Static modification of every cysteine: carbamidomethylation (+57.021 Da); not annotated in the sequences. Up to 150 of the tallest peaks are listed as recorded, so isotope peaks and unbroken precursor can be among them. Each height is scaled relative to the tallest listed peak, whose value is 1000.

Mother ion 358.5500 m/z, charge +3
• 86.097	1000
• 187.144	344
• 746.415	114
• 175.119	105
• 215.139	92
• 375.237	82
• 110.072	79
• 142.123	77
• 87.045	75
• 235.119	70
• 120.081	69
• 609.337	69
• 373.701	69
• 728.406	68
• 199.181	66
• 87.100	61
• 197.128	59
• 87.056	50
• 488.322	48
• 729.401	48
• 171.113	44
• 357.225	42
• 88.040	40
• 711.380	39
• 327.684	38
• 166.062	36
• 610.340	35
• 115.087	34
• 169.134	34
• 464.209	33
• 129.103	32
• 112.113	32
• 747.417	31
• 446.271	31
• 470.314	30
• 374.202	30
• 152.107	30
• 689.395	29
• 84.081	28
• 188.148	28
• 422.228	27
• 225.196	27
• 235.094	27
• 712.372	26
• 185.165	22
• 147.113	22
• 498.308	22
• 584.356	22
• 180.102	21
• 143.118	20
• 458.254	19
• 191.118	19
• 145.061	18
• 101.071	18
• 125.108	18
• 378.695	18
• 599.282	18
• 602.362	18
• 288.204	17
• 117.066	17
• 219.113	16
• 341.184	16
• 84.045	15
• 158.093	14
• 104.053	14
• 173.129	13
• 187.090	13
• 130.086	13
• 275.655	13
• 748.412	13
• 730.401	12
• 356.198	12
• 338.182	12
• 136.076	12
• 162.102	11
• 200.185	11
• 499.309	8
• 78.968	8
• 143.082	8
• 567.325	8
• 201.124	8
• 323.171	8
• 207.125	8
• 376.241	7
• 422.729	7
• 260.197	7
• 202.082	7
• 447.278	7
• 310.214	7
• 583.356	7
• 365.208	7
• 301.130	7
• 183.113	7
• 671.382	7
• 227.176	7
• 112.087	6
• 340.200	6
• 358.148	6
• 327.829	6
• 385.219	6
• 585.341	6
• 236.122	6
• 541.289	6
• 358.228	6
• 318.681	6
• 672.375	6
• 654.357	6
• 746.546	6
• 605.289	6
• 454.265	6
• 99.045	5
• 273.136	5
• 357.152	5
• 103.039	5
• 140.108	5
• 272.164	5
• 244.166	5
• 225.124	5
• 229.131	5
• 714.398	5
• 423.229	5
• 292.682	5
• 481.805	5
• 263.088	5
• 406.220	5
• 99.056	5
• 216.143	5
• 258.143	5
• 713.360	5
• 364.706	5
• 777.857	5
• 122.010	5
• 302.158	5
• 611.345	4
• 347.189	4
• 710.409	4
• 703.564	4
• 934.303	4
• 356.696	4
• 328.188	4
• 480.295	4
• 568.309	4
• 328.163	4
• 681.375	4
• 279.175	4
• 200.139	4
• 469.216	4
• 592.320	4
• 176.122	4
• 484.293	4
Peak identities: y1 +R = 175.119; y2 +I = 288.204; y3 +S = 375.237; y4 +L = 488.322; y5 +N = 602.362; y6 +S = 689.395; y7 +G = 746.415; b2 +LT = 215.139; y1-NH3 = 158.093; y3-H2O = 357.225; y4-H2O = 470.314; y5-H2O = 584.356; y5-NH3 = 585.341; y5-H2O 2+ = 292.682; y6-H2O = 671.382; y6-NH3 = 672.375; y7-H2O = 728.406; y7-H2O 2+ = 364.706; b2-H2O = 197.128; b3-H2O = 310.214; b5-H2O = 454.265; b6-H2O = 568.309; a2 = 187.144; internal GS-CO = 117.066; internal IG-CO = 143.118; internal GS = 145.061; internal IG = 171.113; internal LS-CO = 173.129; internal LS-H2O = 183.113; internal LS = 201.124; internal SN = 202.082; internal IGS = 258.143; imm L/I = 86.097; imm N = 87.056; imm R-NH3 = 112.087; imm L/I M+1 = 87.100; y1 M+1 = 176.122; a2 M+1 = 188.148; b2 M+1 = 216.143; y3-H2O M+1 = 358.228; y3 M+1 = 376.241; y7 M+1 = 747.417
Call: LTIGSNLSIR (0.99)
Modified residues: none
Theoretical neutral mass: 1072.6241 Da
Taxon: Homo sapiens
Neutral mass: 1072.628 Da
Residues the ladder does not order: L1-T2

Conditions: Origin (species): Homo sapiens. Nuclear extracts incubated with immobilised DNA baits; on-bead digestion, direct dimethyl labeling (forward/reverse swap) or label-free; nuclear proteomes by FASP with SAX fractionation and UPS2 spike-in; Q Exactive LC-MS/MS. Experimental condition: treatment: SP1 motif DNA; method: label-free. The protease used was trypsin. The fragments were produced by HCD.